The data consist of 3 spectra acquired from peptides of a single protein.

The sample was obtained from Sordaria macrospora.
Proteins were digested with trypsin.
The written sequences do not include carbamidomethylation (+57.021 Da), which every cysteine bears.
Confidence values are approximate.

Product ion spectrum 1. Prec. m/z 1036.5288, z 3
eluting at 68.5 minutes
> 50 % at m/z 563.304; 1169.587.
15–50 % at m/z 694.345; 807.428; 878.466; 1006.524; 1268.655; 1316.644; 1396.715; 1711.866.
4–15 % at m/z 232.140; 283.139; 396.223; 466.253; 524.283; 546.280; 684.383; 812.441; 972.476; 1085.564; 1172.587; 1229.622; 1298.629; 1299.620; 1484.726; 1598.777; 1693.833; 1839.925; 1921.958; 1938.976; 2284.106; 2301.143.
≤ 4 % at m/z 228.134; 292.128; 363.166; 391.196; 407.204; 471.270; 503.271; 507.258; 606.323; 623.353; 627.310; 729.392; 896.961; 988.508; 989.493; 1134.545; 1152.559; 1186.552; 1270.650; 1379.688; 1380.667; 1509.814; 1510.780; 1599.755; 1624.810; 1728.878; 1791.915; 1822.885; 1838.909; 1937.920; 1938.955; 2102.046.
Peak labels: 563.30 (y5) | 1169.59 (y10) | 694.35 (y6) | 1316.64 (b12) | 878.47 (y8) | 1268.66 (y11) | 1006.52 (y9) | 807.43 (y7) | 1711.87 (b16) | 1396.72 (y12) | 2301.14 (b21) | 1172.59 (b10) | 1598.78 (b15) | 1938.98 (b18) | 684.38 (b6) | 1484.73 (b14) | 1085.56 (b9) | 524.28 (internal PANLQ) | 283.14 (internal PAN) | 232.14 (y2) | 466.25 (y4) | 2284.11 (b21-NH3) | 1839.93 (b17) | 1299.62 (b12-NH3) | 1693.83 (b16-H2O) | 812.44 (b7) | 546.28 (y5-NH3) | 1298.63 (b12-H2O) | 396.22 (internal PANL) | 1921.96 (b18-NH3) | 972.48 (b8) | 292.13 (internal YQ) | 989.49 (y9-NH3) | 1152.56 (y10-NH3) | 1822.89 (b17-NH3) | 363.17 (internal YQA) | 471.27 (b4) | 1379.69 (y12-NH3) | 623.35 (internal PANLQV) | 228.13 (internal VQ) | 2102.05 (b19) | 391.20 (internal QVY)
Candidate peptides:
1. KWGVNVQCLSGSPANLQVYQAIMPPHGR	0.99

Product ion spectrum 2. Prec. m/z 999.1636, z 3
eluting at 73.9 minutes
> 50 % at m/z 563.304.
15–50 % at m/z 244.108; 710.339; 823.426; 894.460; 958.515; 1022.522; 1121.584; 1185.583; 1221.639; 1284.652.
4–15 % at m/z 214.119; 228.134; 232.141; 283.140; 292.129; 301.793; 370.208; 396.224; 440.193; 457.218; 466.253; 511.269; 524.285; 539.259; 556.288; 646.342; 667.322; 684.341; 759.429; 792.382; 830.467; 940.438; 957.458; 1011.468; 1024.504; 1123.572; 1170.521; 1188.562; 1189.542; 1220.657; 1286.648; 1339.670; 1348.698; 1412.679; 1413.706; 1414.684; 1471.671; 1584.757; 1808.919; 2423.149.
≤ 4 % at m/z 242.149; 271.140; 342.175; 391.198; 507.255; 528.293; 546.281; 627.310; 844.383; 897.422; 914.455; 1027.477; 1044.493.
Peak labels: 563.30 (y5) | 1185.58 (y10) | 710.34 (y6) | 1121.58 (y10-CH4SO) | 894.46 (y8) | 1284.65 (y11) | 823.43 (y7) | 1022.52 (y9) | 958.52 (y9-CH4SO) | 244.11 (b2) | 830.47 (y8-CH4SO) | 556.29 (b5) | 283.14 (internal PAN) | 457.22 (b4) | 667.32 (b6-NH3) | 646.34 (y6-CH4SO) | 524.29 (internal PANLQ) | 539.26 (b5-NH3) | 1170.52 (b11-H2O) | 1220.66 (y11-CH4SO) | 232.14 (y2) | 684.34 (b6) | 759.43 (y7-CH4SO) | 440.19 (b4-NH3) | 466.25 (y4) | 396.22 (internal PANL) | 292.13 (internal YQ) | 2423.15 (y22-NH3) | 228.13 (internal VQ) | 370.21 (internal GVNV) | 940.44 (b8-NH3) | 214.12 (internal VN) | 957.46 (b8) | 271.14 (internal GVN) | 528.29 (a5) | 844.38 (b7) | 1044.49 (b9) | 391.20 (internal QVY) | 242.15 (internal LQ) | 1027.48 (b9-NH3) | 546.28 (y5-NH3) | 342.18 (internal NVQ)
Candidate peptides:
1. WGVNVQCLSGSPANLQVYQAIM(ox)PPHGR	0.99

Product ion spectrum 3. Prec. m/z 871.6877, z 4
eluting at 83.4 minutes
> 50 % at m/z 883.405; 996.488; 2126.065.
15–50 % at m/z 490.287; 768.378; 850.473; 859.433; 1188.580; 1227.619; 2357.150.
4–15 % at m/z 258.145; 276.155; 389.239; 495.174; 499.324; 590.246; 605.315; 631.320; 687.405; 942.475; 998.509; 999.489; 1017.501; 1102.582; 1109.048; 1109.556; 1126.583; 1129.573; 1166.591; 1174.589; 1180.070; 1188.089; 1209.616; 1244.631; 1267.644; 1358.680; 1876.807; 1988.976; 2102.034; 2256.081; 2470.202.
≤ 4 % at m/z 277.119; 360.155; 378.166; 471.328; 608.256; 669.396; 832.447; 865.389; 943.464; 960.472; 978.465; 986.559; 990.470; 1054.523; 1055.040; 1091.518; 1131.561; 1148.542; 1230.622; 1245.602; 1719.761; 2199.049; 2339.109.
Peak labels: 996.49 (y8) | 883.41 (y7) | 2126.07 (y18) | 768.38 (y6) | 1188.58 (b21++ 13C) | 1227.62 (b11) | 850.47 (b8) | 2357.15 (b21-H2O) | 490.29 (y4) | 1188.09 (b21++) | 1358.68 (b12) | 1988.98 (b17) | 1209.62 (b11-H2O) | 1166.59 (y10) | 605.32 (y5) | 499.32 (b5) | 1244.63 (b22++) | 389.24 (y3) | 631.32 (internal PYRVD) | 1126.58 (b10) | 687.41 (b7) | 258.15 (y2-H2O) | 276.16 (y2) | 1109.05 (b19++) | 1267.64 (y11) | 495.17 (internal DYDT) | 832.45 (b8-H2O) | 1054.52 (y18-H2O++) | 471.33 (a5) | 960.47 (b25+++) | 865.39 (y7-H2O) | 277.12 (internal FE) | 669.40 (b7-H2O) | 360.16 (internal FET-H2O) | 378.17 (internal FET)
Candidate peptides:
1. KISAVSTYFETMPYRVDIDTGIIDYDTLEK	0.99

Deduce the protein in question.
Serine hydroxymethyltransferase (SMACR_03713, A0A8S9A4H1).

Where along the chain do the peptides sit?
KWGVNVQCLSGSPANLQVYQAIMPPHGR (182-209), WGVNVQCLSGSPANLQVYQAIMPPHGR (183-209), KISAVSTYFETMPYRVDIDTGIIDYDTLEK (231-260).

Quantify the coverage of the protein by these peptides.
10% of the protein: 58 of 560 residues.